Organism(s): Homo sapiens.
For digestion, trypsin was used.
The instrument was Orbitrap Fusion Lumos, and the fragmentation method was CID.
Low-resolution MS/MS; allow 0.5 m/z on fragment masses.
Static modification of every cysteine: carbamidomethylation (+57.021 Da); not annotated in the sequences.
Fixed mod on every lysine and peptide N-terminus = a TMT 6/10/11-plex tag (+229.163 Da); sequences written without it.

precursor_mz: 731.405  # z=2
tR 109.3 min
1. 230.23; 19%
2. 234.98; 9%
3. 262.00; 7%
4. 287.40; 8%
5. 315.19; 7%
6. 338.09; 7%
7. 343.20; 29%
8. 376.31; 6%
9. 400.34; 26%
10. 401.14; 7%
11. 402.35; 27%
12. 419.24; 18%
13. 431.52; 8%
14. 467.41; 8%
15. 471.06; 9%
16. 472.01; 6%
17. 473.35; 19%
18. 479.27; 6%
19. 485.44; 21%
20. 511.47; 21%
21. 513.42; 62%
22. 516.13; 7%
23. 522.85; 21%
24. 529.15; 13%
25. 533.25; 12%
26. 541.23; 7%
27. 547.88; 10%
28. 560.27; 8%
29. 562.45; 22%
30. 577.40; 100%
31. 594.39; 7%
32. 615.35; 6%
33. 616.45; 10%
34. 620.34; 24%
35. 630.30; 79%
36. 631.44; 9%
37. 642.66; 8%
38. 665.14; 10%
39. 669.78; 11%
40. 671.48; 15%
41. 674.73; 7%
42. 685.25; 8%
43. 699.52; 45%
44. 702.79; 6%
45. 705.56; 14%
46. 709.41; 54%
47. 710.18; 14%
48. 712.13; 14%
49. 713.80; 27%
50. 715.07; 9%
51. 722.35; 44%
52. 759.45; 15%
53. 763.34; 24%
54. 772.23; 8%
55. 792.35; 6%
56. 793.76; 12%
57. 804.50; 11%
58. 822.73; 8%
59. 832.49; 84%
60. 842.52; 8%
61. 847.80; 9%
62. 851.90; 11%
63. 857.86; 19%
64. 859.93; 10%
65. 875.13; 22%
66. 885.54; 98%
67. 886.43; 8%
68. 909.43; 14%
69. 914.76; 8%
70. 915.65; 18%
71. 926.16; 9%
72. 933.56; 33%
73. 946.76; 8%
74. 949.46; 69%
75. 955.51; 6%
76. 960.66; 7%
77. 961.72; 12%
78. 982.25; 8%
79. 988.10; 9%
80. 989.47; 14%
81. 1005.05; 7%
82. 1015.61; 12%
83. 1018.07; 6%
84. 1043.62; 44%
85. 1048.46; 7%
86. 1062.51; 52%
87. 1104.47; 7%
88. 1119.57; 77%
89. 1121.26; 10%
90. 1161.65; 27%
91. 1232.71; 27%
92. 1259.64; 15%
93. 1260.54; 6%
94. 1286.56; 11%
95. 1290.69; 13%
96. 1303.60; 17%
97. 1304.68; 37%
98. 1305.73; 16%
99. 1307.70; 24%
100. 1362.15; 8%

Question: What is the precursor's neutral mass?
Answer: 1460.795 Da, the result of (m/z minus 1.00728) times 2.

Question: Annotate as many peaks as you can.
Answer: y3 = 419.24, y5 = 577.40, y7 = 763.34, y8 = 949.46, y9 = 1062.51, y10 = 1119.57, b1 = 343.20, b2 = 400.34, b3 = 513.42, b4 = 699.52, b6 = 885.54, b8 = 1043.62, a1 = 315.19, a3 = 485.44, a4 = 671.48, a8 = 1015.61, y5-NH3 or y10 2+ = 560.27, p-H2O 2+ = 722.35, b6 isotope = 886.43

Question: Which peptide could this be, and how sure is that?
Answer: LGIWGEGTPFR, probability 99%

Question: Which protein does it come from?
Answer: Protein strawberry notch homolog 2 (SBNO2, Q9Y2G9), residues 436 to 446 (other genes whose proteins hold it: 1).

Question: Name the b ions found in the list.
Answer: b1, b2, b3, b4, b6 and b8.